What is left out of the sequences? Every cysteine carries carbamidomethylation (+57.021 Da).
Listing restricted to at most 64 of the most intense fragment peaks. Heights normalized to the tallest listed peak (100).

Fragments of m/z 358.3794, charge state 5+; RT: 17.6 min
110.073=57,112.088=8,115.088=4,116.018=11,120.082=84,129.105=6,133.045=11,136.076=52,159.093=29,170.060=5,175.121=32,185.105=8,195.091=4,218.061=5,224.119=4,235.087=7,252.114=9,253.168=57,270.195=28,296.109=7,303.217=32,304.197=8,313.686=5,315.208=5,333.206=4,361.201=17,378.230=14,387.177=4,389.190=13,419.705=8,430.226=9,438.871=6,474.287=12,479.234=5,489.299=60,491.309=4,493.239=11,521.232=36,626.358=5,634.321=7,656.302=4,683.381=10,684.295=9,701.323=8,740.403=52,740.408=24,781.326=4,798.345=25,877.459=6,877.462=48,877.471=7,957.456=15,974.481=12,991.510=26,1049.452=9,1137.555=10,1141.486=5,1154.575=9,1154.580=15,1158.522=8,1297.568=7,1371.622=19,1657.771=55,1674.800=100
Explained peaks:
175.121  y1
303.217  y2
489.299  y3
626.358  y4
313.686  y4 2+
683.381  y5
740.403  y6
877.459  y7
991.510  y8
1154.575  y9
438.871  y10 3+
1371.622  y11
1674.800  y13
270.195  b2
474.287  b4
634.321  b5
974.481  y8-NH3
1137.555  y9-NH3
1297.568  y10-NH3
1657.771  y13-NH3
253.168  b2-NH3
195.091  internal HG
218.061  internal GC
224.119  internal NH-CO
252.114  internal NH
361.201  internal RFG
521.232  internal RFGC
110.073  H immonium
112.088  R-NH3 immonium
120.082  F immonium
133.045  C(cam) immonium
136.076  Y immonium
159.093  W immonium
Hits:
  IRFGCYNHGGHWKR: secure
PTMs: only the fixed ones; Calculated monoisotopic mass: 1786.8587 Da; Intensity explained: 73%; Bond coverage: 13 of 13; Protein: 17 kDa phloem lectin Lec17-3 (E5676_scaffold313G00610, A0A5A7TVN7); Taxon: Cucumis melo; Neutral mass: 1786.861 Da

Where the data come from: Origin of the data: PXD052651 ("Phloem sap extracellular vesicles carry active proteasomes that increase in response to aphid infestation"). Sample: Cucumis melo var. momordica. Phloem sap EVs purified, processed by automated SP3 on carboxylate magnetic beads, trypsin digested; nanoLC C18 60 min gradient on TripleTOF 6600plus, data-dependent acquisition. The sample: material: phloem sap extracellular vesicles. The peptides come from proteins digested with trypsin. MS used: TripleTOF 5600.